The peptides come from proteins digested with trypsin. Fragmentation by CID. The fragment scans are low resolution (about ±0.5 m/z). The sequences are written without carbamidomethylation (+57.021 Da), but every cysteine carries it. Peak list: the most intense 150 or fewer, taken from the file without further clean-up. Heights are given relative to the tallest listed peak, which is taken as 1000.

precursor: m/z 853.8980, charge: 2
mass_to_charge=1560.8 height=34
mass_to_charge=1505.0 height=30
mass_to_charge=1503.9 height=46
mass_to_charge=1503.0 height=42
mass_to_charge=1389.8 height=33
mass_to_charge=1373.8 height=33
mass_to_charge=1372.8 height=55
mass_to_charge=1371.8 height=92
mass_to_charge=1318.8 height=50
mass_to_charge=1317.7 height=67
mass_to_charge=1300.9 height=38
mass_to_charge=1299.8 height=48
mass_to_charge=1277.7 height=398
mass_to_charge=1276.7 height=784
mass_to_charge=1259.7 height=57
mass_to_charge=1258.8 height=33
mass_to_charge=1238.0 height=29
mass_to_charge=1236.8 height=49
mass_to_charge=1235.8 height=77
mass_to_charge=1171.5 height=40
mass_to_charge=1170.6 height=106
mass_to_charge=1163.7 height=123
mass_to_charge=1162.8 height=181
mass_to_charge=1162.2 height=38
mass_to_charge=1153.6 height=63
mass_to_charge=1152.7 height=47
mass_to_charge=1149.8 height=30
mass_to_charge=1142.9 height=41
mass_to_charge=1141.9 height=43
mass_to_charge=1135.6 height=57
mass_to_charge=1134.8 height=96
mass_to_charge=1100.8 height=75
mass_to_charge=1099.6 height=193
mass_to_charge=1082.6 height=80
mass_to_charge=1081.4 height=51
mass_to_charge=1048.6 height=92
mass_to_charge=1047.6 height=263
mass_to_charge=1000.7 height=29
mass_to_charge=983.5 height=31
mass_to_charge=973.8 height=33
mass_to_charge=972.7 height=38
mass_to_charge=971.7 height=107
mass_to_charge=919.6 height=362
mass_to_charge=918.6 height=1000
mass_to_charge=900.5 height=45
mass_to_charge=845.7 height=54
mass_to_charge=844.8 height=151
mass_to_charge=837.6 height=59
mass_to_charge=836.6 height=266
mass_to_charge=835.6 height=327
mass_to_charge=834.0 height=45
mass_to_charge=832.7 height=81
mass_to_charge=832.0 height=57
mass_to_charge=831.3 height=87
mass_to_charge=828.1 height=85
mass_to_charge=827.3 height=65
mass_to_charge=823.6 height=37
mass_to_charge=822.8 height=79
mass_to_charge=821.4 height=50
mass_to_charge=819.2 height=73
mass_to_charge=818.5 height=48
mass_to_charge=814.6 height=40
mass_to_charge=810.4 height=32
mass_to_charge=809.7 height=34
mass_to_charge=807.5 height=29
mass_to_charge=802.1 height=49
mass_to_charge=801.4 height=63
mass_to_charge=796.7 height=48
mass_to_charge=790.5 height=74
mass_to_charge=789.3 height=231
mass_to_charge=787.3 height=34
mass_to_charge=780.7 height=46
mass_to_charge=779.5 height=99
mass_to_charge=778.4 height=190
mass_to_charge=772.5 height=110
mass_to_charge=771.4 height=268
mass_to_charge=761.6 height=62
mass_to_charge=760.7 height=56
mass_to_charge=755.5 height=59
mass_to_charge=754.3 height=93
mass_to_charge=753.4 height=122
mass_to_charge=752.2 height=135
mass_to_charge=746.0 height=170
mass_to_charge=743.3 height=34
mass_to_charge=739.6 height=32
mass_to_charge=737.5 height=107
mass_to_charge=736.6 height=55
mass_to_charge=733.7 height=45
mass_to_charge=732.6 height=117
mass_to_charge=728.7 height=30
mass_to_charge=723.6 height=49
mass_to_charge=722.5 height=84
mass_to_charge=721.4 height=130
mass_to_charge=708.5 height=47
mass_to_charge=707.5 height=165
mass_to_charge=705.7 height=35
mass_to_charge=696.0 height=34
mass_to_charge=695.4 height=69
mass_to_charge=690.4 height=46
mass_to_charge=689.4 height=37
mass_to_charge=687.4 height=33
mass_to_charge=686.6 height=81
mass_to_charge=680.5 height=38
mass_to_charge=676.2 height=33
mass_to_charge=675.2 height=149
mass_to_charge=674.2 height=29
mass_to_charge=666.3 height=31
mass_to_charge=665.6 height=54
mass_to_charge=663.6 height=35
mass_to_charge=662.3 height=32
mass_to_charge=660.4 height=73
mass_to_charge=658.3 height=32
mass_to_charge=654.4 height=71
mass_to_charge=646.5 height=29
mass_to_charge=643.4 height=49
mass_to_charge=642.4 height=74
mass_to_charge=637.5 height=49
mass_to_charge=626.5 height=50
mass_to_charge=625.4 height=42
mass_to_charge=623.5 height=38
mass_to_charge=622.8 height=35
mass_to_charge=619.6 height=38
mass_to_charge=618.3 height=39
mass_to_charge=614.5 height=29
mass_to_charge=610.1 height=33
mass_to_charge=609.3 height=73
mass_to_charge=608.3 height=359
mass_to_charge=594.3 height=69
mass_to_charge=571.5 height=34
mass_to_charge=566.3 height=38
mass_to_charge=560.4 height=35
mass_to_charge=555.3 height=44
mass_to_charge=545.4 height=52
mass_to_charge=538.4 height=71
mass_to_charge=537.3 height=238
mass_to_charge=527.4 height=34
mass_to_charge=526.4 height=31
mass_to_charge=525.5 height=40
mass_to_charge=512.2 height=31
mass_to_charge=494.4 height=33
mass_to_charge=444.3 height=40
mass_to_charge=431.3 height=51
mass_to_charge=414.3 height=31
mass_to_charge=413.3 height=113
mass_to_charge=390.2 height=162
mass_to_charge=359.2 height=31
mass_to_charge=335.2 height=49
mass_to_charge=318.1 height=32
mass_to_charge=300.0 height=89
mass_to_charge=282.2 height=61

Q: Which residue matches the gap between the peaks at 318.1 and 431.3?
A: The difference is 113.2, which corresponds to leucine or isoleucine (L/I), residue mass 113.1.

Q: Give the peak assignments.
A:
390.2,y4
537.3,y5 +F
608.3,y6 +A
707.5,y7 +V
821.4,y8 +N
918.6,y9 +P
1047.6,y10 +E
1162.8,y11 +D
1276.7,y12 +N
1389.8,y13 +I
746.0,y14^2 +T
318.1,b3 +DTT
431.3,b4 +I
545.4,b5 +N
660.4,b6 +D
789.3,b7 +E
1099.6,b10 +PNV
1170.6,b11 +A
1317.7,b12 +F
1560.8,b15 +GGE
689.4,y7-18
690.4,y7-17
900.5,y9-18
686.6,y13-18^2
413.3,b4-18
527.4,b5-18
642.4,b6-18
771.4,b7-18
983.5,b9-17
1082.6,b10-17
1152.7,b11-18
1153.6,b11-17
1299.8,b12-18
844.8,precursor-18^2
414.3,b4-18 M+1
538.4,y5 M+1
609.3,y6 M+1
708.5,y7 M+1
772.5,b7-18 M+1
790.5,b7 M+1
919.6,y9 M+1
1048.6,y10 M+1
1100.8,b10 M+1
1163.7,y11 M+1
1171.5,b11 M+1
1277.7,y12 M+1
1300.9,b12-18 M+1
1318.8,b12 M+1

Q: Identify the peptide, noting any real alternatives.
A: DTTINDEPNVAFGGEK (confidence 99%)

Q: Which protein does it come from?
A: Benzaldehyde dehydrogenase YfmT (yfmT, O06478), residues 437 to 452.

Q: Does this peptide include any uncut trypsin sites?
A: None.

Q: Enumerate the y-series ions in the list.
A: y4, y5, y6, y7, y8, y9, y10, y11, y12, y13 and y14.

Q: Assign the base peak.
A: Ion: y9. m/z: 918.6. Corresponds to the last 9 residues (PNVAFGGEK), charge 1+.